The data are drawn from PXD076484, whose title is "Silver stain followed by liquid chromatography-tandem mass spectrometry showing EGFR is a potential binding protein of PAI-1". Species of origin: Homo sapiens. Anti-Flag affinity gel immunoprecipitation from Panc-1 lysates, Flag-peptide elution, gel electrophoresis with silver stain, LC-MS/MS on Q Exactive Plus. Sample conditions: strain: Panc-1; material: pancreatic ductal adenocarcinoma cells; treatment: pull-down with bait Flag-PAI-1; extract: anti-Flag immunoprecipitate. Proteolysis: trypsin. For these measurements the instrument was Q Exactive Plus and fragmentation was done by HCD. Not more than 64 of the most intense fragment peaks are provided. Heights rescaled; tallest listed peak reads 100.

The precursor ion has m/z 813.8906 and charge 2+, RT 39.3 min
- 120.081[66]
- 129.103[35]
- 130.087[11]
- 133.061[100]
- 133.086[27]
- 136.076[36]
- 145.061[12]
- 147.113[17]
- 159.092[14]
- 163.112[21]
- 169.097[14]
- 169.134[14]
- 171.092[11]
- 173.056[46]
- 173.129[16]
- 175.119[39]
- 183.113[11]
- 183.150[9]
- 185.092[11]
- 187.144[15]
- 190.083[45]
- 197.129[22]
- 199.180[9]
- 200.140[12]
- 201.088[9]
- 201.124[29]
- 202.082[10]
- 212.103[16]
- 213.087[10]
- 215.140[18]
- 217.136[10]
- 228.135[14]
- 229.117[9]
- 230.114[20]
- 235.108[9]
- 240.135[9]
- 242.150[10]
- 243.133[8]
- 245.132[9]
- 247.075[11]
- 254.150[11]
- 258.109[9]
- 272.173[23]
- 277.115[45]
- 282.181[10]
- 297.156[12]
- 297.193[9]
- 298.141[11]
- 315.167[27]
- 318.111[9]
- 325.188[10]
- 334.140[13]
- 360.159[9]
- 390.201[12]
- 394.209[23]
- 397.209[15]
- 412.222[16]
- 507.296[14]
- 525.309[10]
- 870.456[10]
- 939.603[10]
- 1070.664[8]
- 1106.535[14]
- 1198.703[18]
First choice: AGTLSITEFADMLSGN (confidence 90%)
Modified residues: none
Formula: C69H111N17O26S
Theoretical neutral mass: 1625.7607 Da
Precursor error: +3.7 ppm
Intensity explained: 37%
Cleavages seen: 6 of 15
Protein match: Plectin (PLEC, Q15149)
Protein positions: 4361-4376
Taxon: Homo sapiens
Measured neutral mass: 1625.767 Da
Order taken from the database: A1-T3, L4-D11
Marked peaks:
m/z 120.081: immonium F
m/z 133.061: y1
m/z 173.056: y2-NH3
m/z 190.083: y2
m/z 212.103: b3-H2O
m/z 230.114: b3
m/z 277.115: y3
m/z 318.111: internal ADM
m/z 325.188: b4-H2O
m/z 334.140: internal FAD
m/z 360.159: internal DML
m/z 390.201: y4
m/z 412.222: b5-H2O
m/z 525.309: b6-H2O
m/z 1106.535: b11